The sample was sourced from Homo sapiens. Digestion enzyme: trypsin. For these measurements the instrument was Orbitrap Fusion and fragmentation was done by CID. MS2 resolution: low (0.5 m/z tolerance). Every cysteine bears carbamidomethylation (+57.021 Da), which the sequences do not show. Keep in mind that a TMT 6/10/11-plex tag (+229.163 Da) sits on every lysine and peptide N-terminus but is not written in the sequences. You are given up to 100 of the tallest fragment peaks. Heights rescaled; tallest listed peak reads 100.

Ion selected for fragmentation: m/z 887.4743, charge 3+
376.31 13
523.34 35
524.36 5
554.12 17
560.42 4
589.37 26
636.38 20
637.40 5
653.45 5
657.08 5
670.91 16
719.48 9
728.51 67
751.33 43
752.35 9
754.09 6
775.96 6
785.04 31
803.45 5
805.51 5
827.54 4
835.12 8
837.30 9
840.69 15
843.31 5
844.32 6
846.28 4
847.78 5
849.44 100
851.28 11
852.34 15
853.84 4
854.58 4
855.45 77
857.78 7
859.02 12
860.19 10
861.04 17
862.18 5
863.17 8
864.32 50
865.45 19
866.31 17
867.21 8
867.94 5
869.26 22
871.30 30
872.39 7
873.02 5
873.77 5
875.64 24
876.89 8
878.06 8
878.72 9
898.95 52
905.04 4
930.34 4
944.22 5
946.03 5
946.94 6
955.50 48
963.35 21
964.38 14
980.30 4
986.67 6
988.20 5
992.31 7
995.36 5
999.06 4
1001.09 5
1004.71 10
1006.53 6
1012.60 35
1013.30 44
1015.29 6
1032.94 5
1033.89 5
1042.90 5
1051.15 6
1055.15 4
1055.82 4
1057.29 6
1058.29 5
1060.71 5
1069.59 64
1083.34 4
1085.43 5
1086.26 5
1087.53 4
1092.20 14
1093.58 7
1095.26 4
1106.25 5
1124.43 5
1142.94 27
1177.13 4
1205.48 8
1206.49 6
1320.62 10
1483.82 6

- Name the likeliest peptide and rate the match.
  1) NTHATTHNAYDLEVIDIFK (almost certain, 99%)

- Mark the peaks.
  849.44 b13++, 855.45 b6, 728.51 b11++, 1069.59 b17++, 898.95 b14++, 864.32 y5, 955.50 b15++, 1013.30 b16++, 751.33 y4, 523.34 y2, 785.04 b12++, 1142.94 b18++, 589.37 b9++, 963.35 y6, 636.38 y3, 865.45 y5 iso1, 554.12 a3 or b8++, 670.91 b10++, 964.38 y6 iso1, 376.31 y1 or y4++, 1004.71 y15++, 1320.62 y9, 752.35 y4 iso1, 837.30 b6-H2O, 719.48 b11-H2O++, 1205.48 y8, 835.12 y12++, 992.31 b7, 1206.49 y8 iso1, 1483.82 y10, 653.45 b4, 524.36 y2 iso1, 637.40 y3 iso1

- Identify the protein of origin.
  Poly [ADP-ribose] polymerase 1 (PARP1, P09874), residues 820 to 838.

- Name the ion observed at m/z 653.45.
  m/z 653.45: b4, the first 4 residues (NTHA), charge 1+.

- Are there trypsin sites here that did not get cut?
  No, none.